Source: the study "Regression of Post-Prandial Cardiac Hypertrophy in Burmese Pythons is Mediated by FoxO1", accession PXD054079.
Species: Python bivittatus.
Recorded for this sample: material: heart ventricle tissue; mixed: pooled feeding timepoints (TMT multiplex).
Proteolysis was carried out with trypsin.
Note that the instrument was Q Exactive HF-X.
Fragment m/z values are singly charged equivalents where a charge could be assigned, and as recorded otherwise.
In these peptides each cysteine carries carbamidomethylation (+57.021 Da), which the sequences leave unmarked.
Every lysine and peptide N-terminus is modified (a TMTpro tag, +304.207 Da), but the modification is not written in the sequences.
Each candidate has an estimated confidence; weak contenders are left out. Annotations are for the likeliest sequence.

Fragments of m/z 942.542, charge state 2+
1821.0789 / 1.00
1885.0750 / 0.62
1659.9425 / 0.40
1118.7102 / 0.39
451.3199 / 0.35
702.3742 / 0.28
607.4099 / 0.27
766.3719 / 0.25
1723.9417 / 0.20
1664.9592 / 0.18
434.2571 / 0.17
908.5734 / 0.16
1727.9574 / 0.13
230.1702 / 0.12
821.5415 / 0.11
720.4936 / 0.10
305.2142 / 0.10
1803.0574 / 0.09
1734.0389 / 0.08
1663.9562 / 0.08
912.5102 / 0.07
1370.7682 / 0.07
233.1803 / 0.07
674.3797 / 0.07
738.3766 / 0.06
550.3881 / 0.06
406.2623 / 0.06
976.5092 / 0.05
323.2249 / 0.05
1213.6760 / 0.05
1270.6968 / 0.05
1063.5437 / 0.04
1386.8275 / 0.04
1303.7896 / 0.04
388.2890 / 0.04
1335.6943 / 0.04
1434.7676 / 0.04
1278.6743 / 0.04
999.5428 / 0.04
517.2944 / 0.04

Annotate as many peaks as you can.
[(451.3199, "y1"), (550.3881, "y2"), (607.4099, "y3"), (720.4936, "y4"), (821.5415, "y5"), (908.5734, "y6"), (1118.7102, "y8"), (1303.7896, "y10"), (434.2571, "b1"), (766.3719, "b4"), (976.5092, "b6"), (1063.5437, "b7"), (1386.8275, "y11-CH4SO"), (517.2944, "b2-CH4SO"), (702.3742, "b4-CH4SO"), (912.5102, "b6-CH4SO"), (999.5428, "b7-CH4SO"), (1213.6760, "b9-CH4SO"), (1270.6968, "b10-CH4SO"), (406.2623, "a1"), (738.3766, "a4"), (305.2142, "tag ion")]

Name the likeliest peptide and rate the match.
EM[Oxidation]GQPLSTLGVK (0.99)